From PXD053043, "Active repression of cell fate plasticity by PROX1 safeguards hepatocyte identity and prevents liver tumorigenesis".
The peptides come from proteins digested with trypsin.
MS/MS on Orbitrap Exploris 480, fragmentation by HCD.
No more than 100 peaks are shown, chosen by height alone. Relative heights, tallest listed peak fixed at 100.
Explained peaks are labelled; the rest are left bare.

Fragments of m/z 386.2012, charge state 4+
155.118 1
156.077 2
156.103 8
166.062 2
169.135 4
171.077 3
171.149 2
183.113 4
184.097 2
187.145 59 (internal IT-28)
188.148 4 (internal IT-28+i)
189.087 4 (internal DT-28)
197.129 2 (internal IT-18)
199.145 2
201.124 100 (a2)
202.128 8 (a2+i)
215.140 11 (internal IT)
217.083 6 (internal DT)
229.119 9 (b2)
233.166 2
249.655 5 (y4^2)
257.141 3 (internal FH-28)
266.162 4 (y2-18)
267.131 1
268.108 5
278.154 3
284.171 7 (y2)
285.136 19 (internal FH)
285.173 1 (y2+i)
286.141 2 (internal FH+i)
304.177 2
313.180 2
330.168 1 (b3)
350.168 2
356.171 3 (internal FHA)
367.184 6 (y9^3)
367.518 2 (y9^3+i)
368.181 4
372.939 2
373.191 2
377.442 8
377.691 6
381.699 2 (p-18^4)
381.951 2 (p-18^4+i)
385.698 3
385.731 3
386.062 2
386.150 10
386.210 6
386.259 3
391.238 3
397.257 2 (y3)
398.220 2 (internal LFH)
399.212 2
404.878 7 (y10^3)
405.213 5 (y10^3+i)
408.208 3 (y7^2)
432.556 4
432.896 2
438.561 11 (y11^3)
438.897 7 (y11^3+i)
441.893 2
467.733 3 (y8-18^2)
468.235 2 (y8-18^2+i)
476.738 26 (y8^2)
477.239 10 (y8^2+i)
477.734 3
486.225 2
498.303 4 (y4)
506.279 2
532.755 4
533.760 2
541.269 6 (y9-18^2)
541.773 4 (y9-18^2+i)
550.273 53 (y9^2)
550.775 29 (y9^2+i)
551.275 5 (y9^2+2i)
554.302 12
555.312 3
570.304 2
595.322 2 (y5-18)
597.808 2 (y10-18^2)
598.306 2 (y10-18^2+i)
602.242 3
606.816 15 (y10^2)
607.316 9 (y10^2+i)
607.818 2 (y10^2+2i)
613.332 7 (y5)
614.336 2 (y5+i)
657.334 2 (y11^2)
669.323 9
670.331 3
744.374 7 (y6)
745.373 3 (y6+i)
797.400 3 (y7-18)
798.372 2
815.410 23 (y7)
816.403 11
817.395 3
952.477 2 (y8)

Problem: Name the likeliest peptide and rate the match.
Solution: DITLFHAMDTLHK
Reliability: 0.99

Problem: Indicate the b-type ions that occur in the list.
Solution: b2 and b3.

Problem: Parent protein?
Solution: Metastasis-associated protein MTA1 (Mta1, Q8K4B0), residues 248 to 260.